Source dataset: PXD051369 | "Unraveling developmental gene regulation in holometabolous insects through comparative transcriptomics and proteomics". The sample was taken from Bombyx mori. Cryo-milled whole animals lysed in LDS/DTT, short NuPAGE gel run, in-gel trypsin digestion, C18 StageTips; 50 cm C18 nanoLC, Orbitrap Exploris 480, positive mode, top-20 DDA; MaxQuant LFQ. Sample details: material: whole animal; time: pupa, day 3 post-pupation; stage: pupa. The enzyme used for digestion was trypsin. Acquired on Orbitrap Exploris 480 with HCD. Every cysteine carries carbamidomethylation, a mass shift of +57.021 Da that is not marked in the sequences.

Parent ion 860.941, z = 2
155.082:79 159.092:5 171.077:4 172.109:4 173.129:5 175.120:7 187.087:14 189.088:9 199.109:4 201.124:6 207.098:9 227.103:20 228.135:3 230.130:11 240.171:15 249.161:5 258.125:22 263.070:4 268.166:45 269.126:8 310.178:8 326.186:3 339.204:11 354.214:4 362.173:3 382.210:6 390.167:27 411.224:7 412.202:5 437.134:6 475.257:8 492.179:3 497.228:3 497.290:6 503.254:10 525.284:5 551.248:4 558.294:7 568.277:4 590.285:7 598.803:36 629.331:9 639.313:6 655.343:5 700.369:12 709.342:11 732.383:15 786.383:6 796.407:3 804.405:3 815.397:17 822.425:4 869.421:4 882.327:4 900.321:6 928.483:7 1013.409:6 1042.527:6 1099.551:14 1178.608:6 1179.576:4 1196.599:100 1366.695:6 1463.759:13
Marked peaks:
* 155.082 = int. PG
* 159.092 = immonium W
* 228.135 = int. NI
* 230.130 = a2
* 258.125 = b2
* 268.166 = int. PGL
* 269.126 = int. PGN
* 310.178 = y2
* 382.210 = int. LPGN
* 411.224 = y3
* 412.202 = b4
* 497.290 = a5
* 525.284 = b5
* 558.294 = y4
* 568.277 = int. PGNIDA
* 590.285 = y11-NH3++
* 598.803 = y11++
* 629.331 = y5
* 655.343 = y12++
* 700.369 = y6
* 732.383 = y14++
* 815.397 = y7
* 928.483 = y8
* 1042.527 = y9
* 1099.551 = y10
* 1179.576 = y11-NH3
* 1196.599 = y11
* 1366.695 = y13
* 1463.759 = y14
Proposed sequence: AWPGLPGNIDAAFTYK, very high
PTMs: none; Monoisotopic mass: 1719.8621 Da; From protein: Peptidase metallopeptidase domain-containing protein (100144547, A0A8R2G916); Residues: 383-398; Measured neutral mass: 1719.867 Da